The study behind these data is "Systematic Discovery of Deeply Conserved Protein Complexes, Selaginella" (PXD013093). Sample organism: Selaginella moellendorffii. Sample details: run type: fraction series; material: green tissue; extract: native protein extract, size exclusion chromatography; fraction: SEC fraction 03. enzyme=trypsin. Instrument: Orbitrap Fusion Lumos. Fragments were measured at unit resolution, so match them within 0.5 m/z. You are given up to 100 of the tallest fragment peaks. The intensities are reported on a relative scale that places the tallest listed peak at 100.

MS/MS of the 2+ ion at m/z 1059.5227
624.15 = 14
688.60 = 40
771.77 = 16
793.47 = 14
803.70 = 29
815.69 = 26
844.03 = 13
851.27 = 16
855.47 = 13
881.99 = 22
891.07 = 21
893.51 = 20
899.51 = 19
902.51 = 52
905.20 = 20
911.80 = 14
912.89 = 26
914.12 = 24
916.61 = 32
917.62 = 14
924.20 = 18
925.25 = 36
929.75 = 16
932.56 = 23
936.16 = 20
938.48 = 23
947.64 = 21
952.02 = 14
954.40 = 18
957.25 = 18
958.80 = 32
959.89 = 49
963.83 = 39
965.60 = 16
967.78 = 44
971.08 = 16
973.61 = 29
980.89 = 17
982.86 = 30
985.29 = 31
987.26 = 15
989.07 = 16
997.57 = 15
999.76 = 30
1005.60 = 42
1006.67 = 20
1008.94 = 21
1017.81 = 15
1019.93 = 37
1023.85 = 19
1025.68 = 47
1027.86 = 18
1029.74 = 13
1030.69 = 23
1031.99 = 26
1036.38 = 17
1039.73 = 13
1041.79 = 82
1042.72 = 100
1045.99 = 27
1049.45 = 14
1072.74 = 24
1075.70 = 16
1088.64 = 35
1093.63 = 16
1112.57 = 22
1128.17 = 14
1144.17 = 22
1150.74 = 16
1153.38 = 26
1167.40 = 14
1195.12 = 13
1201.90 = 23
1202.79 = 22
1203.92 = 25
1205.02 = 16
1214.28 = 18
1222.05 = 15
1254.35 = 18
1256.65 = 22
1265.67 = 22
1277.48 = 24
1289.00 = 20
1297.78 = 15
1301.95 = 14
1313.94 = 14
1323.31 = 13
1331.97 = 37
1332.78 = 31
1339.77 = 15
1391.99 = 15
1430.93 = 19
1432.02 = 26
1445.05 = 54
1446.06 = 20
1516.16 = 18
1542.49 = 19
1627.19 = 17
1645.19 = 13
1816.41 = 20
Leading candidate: PYLTQAIENGDLDGIVDER
Confidence: 0.65
Next best: something else, 0.35
Measured neutral mass: 2117.031 Da
Assignments: 688.60 is y6, 803.70 is y7, 916.61 is y8 or b8, 929.75 is y17^2, 1030.69 is b9, 1088.64 is y10, 1331.97 is y12, 1332.78 is y12 isotope, 1430.93 is b13, 1445.05 is y13, 1446.06 is y13 isotope, 1516.16 is y14